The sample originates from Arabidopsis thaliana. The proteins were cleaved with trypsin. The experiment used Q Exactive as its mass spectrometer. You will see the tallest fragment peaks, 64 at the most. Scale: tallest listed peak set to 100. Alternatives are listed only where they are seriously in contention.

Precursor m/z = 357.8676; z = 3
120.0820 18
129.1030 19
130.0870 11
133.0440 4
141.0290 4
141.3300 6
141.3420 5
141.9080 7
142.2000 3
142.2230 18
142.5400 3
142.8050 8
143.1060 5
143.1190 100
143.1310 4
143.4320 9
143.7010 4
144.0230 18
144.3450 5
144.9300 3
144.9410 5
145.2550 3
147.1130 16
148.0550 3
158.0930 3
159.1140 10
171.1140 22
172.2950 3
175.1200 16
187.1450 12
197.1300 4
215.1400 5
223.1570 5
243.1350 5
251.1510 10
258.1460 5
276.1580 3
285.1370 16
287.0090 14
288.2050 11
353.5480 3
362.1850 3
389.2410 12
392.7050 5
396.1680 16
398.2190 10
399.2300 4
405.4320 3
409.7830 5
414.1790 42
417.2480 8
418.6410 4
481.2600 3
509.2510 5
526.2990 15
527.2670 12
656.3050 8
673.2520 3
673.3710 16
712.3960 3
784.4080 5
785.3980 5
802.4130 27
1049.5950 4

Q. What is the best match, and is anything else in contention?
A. VGIEFHIEK (secure)

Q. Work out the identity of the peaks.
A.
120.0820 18 imm F
129.1030 19 a2
130.0870 11 y1-17
133.0440 4 unknown
141.0290 4 unknown
141.3300 6 unknown
141.3420 5 unknown
141.9080 7 unknown
142.2000 3 unknown
142.2230 18 unknown
142.5400 3 unknown
142.8050 8 unknown
143.1060 5 unknown
143.1190 100 unknown
143.1310 4 unknown
143.4320 9 unknown
143.7010 4 unknown
144.0230 18 unknown
144.3450 5 unknown
144.9300 3 unknown
144.9410 5 unknown
145.2550 3 unknown
147.1130 16 y1
148.0550 3 unknown
158.0930 3 unknown
159.1140 10 unknown
171.1140 22 unknown
172.2950 3 unknown
175.1200 16 unknown
187.1450 12 unknown
197.1300 4 unknown
215.1400 5 unknown
223.1570 5 unknown
243.1350 5 unknown
251.1510 10 unknown
258.1460 5 y2-18
276.1580 3 y2
285.1370 16 unknown
287.0090 14 unknown
288.2050 11 unknown
353.5480 3 unknown
362.1850 3 unknown
389.2410 12 y3
392.7050 5 y6-18^2
396.1680 16 int EFH-18
398.2190 10 int FHI
399.2300 4 b4
405.4320 3 unknown
409.7830 5 unknown
414.1790 42 int EFH
417.2480 8 unknown
418.6410 4 unknown
481.2600 3 unknown
509.2510 5 unknown
526.2990 15 y4
527.2670 12 int IEFH
656.3050 8 unknown
673.2520 3 unknown
673.3710 16 y5
712.3960 3 unknown
784.4080 5 y6-18
785.3980 5 y6-17
802.4130 27 y6
1049.5950 4 unknown